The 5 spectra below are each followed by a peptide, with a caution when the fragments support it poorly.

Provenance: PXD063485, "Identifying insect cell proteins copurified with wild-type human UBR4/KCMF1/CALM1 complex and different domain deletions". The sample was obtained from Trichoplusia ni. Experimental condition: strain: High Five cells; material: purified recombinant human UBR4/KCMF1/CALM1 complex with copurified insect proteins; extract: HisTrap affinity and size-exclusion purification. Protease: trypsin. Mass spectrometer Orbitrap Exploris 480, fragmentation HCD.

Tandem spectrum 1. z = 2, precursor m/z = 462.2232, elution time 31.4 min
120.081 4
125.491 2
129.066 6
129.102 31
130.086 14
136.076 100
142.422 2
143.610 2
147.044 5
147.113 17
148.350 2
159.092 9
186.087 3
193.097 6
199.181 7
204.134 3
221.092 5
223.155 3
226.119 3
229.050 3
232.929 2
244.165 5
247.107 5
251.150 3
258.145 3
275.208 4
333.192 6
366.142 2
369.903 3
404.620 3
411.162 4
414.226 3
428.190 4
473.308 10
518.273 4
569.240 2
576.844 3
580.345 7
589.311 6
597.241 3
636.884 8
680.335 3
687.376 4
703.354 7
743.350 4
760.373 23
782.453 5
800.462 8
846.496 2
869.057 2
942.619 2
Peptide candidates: {"YGNANAWK": "98%"}
Explained intensity: 62%
Order not shown by the fragments: N5-A6
Assignments: y1 (147.113), y2 (333.192), y4 (518.273), y5 (589.311), y6 (703.354), y7 (760.373), b2 (221.092), y1-H2O (129.102), y1-NH3 (130.086), y7-NH3 (743.350), a2 (193.097), internal NA (186.087), immonium Y (136.076), immonium W (159.092)

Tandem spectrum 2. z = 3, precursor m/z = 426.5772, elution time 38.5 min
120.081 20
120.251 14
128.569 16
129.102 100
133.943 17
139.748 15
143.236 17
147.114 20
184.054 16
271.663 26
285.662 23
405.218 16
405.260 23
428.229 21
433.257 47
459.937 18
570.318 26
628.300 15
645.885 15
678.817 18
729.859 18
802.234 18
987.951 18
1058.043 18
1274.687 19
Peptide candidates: unknown

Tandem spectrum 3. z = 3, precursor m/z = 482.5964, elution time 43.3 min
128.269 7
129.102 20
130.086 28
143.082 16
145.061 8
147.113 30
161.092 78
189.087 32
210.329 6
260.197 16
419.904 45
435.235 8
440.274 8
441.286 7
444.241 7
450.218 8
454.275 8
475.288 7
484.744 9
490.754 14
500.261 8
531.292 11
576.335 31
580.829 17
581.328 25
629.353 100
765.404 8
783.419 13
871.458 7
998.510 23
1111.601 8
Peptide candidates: {"TSPVRTPMTSQIK": "98%"}
Explained intensity: 70%
Order not shown by the fragments: T1-S2, R5-M8, S10-Q11
Assignments: y1 (147.113), y2 (260.197), y4 (475.288), y5 (576.335), y9(2+) (531.292), y10(2+) (580.829), y11(2+) (629.353), y11(3+) (419.904), b2 (189.087), y1-H2O (129.102), y1-NH3 (130.086), y8-H2O(2+) (444.241), a2 (161.092), internal PVRT (454.275)

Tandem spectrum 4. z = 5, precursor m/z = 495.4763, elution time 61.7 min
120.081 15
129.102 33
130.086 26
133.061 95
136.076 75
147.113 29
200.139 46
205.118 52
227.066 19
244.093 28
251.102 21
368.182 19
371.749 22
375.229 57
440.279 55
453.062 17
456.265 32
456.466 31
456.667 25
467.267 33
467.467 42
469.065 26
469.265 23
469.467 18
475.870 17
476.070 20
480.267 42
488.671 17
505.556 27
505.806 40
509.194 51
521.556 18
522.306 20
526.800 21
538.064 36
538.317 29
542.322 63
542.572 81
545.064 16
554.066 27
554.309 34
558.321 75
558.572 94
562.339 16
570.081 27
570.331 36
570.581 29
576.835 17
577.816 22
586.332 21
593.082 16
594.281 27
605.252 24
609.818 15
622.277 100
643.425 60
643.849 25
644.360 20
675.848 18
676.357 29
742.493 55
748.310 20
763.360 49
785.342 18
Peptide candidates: {"DQFHIRM[Oxidation]RLHPFHVIRINK": "90%"}
Explained intensity: 20%
Order not shown by the fragments: D1-Q2, F3-H10, P11-F12, I15-N18
Assignments: y1 (147.113), y5 (643.425), y6 (742.493), y6(2+) (371.749), y7(2+) (440.279), y9(2+) (562.339), y9(3+) (375.229), b2 (244.093), b10(2+) (675.848), y1-H2O (129.102), y1-NH3 (130.086), b2-NH3 (227.066), immonium F (120.081)

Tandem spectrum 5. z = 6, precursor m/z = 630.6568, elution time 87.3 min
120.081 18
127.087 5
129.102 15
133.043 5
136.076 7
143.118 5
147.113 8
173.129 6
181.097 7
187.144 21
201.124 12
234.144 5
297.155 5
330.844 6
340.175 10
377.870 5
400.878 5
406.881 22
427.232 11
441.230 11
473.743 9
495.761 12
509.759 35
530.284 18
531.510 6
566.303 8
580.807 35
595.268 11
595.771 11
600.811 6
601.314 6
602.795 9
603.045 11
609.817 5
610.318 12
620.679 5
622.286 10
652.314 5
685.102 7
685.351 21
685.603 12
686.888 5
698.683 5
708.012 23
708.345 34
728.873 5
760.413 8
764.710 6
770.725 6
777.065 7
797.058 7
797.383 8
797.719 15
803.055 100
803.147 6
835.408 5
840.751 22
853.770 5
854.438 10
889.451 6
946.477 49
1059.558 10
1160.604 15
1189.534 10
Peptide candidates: {"RHRNMSVHLSPC[Carbamidomethyl]FRDVELGDIVTIGEC[Carbamidomethyl]RPLSK": "90%"}
Explained intensity: 66%
Order not shown by the fragments: R1-V7, P11-E17, L18-G19, C27-L30
Assignments: y1 (147.113), y2 (234.144), y6 (760.413), y7 (889.451), y7(3+) (297.155), y8 (946.477), y8(2+) (473.743), y9 (1059.558), y9(2+) (530.284), y10 (1160.604), y10(2+) (580.807), y12(2+) (686.888), y22(3+) (854.438), b7(2+) (441.230), b8(2+) (509.759), b8(3+) (340.175), b9(2+) (566.303), b9(3+) (377.870), b10(2+) (609.817), b10(3+) (406.881), b17(3+) (708.012), b19(3+) (764.710), b20(3+) (803.055), b21(3+) (840.751), y1-H2O (129.102), b10-H2O(2+) (600.811), internal LS-CO (173.129), internal LS (201.124), immonium F (120.081), immonium C(cam) (133.043), b10-H2O(2+)+i (601.314), b17(3+)+i (708.345)